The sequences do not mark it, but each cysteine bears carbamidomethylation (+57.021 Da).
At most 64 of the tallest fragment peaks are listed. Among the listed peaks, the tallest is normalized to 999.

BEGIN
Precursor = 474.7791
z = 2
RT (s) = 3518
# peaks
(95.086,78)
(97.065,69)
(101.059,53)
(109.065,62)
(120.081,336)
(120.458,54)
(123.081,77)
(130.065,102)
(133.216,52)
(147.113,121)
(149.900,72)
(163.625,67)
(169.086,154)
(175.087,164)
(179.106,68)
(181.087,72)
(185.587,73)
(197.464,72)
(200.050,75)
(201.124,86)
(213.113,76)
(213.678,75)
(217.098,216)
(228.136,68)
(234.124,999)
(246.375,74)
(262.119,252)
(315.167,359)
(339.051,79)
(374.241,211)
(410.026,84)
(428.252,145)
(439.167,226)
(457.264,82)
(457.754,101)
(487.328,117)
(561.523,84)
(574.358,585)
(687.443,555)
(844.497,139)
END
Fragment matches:
234.12 a2+
574.36 y5+
687.44 y6+
315.17 int(SIN)
120.08 F immonium
262.12 b2+
374.24 y3+
428.25 int(ISIN)
147.11 y1+
487.33 y4+
201.12 int(IS)
228.14 int(IN)
Ranking:
* NFISINIK (secure, 99%)
Mods: none
Calculated mass: 947.5440 Da
Explained intensity: 60%
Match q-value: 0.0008
From protein: nucleoside-diphosphate kinase (PBANKA_0104400, A0A509AAB1)
Position in protein: 1481-1488
Residues the ladder does not order: N1-F2, N6-I7

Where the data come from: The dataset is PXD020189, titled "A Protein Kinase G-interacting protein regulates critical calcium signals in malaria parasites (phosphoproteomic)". The sample was prepared from Plasmodium berghei ANKA. Conditions of this sample: strain: ANKA. The proteins underwent trypsin digestion. The instrument was Orbitrap Fusion Lumos.